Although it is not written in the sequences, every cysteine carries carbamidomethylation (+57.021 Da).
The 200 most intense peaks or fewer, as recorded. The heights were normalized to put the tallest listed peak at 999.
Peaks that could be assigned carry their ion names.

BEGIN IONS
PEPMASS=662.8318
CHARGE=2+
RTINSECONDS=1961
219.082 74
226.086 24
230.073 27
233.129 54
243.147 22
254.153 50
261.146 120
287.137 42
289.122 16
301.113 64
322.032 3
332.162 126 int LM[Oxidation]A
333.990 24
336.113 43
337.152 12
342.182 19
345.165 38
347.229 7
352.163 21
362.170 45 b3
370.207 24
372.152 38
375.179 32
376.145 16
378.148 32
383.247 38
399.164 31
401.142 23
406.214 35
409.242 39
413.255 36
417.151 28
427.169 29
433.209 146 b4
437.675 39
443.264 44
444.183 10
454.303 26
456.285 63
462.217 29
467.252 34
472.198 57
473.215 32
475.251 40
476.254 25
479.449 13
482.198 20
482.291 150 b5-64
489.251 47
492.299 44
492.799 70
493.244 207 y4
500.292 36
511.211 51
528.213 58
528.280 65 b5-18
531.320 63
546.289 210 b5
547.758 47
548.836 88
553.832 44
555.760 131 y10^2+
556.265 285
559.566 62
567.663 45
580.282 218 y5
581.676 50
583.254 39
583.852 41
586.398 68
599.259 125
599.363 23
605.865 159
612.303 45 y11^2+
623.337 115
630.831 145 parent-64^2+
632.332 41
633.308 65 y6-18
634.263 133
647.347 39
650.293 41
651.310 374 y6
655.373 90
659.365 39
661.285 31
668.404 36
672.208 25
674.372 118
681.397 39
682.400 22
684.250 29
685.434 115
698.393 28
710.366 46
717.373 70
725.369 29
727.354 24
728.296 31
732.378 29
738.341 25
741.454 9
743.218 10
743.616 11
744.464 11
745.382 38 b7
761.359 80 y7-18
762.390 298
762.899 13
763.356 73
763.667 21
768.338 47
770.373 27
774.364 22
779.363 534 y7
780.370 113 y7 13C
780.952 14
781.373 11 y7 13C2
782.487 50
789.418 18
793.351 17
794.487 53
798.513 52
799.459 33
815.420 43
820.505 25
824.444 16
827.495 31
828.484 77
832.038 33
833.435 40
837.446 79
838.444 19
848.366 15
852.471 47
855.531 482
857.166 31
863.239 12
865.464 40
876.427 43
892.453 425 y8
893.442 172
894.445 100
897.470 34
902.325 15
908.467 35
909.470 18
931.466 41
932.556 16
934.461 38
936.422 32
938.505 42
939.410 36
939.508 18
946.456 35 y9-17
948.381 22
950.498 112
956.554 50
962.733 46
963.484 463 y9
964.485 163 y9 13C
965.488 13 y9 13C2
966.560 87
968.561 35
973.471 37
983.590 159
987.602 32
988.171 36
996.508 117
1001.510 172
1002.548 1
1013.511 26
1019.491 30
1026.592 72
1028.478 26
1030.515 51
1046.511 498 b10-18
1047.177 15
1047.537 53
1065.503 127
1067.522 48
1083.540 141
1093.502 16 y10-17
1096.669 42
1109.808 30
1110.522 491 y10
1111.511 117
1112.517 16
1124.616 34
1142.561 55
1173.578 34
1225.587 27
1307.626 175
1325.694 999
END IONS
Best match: TLM[Oxidation]ALQASTMNK, 0.99
Calculated mass: 1323.6527 Da; Precursor mass error: -2.7 ppm; Bond coverage: 8 of 11; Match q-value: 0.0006; Observed mass: 1323.649 Da; Residues whose order the peaks leave open: T9-K12

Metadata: Digestion protease: trypsin. Mass spectrometer: timsTOF Pro.